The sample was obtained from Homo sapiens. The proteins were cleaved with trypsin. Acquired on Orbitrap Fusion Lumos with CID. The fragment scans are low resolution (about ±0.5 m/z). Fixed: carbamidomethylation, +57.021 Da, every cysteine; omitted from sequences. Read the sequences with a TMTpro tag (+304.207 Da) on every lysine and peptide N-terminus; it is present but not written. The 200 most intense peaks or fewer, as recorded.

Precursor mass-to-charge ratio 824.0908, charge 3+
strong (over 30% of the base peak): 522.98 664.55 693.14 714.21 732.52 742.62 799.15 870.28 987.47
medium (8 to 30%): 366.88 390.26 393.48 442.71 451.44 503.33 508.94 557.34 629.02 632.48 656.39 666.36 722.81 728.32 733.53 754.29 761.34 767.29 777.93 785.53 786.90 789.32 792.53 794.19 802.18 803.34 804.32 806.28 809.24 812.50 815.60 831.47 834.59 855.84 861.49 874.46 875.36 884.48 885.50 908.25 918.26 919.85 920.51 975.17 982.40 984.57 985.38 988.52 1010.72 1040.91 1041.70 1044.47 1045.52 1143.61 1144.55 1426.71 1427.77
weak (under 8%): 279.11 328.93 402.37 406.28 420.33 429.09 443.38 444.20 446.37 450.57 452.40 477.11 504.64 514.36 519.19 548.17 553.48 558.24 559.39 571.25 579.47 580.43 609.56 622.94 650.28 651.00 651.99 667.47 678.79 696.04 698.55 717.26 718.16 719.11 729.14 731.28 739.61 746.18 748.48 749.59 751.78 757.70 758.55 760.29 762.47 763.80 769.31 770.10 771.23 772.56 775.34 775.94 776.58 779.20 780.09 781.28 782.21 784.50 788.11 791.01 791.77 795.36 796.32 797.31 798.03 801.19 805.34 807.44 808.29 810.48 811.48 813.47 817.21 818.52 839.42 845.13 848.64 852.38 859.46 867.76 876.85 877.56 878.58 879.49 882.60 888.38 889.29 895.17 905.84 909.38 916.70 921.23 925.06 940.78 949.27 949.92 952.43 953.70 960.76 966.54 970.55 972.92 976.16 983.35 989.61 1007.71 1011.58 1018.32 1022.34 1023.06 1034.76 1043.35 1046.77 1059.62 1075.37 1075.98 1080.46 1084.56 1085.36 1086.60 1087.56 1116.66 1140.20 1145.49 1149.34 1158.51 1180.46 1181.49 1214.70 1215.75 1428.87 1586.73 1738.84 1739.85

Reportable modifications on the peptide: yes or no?
No modification to report.

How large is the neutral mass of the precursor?
Mass (neutral) 2469.251 Da, computed as (m/z − 1.00728) × 3.

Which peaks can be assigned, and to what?
| m/z | ion |
|---|---|
| 390.26 | y3 |
| 503.33 | y4 |
| 632.48 | y5 |
| 761.34 | y6 |
| 874.46 | y7 |
| 987.47 | y8 |
| 1086.60 | y9 |
| 1143.61 | y10 |
| 1214.70 | y11 |
| 1426.71 | y13 |
| 714.21 | y13++ |
| 1586.73 | y14 |
| 794.19 | y14++ |
| 908.25 | y16++ |
| 420.33 | b1 |
| 557.34 | b2 |
| 656.39 | b3 |
| 393.48 | b4++ |
| 884.48 | b5 |
| 442.71 | b5++ |
| 1044.47 | b6 |
| 522.98 | b6++ |
| 629.02 | b8++ |
| 664.55 | b9++ |
| 693.14 | b10++ |
| 742.62 | b11++ |
| 799.15 | b12++ |
| 855.84 | b13++ |
| 919.85 | b14++ |
| 984.57 | b15++ |
| 1040.91 | b16++ |
| 834.59 | y15-H2O++ |
| 767.29 | b4-H2O |
| 558.24 | b2 13C |
| 762.47 | y6 13C |
| 875.36 | y7 13C |
| 885.50 | b5 13C |
| 988.52 | y8 13C |
| 1045.52 | b6 13C |
| 1087.56 | y9 13C |
| 1144.55 | y10 13C |
| 1215.75 | y11 13C |
| 1427.77 | y13 13C |

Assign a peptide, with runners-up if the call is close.
DHVEVCPDAGVIIEELSQR
ID confidence: confident, 99%

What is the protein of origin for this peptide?
Protein arginine methyltransferase NDUFAF7, mitochondrial (NDUFAF7, Q7L592), residues 270 to 288.

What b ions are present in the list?
b1, b2, b3, b4, b5, b6, b8, b9, b10, b11, b12, b13, b14, b15 and b16.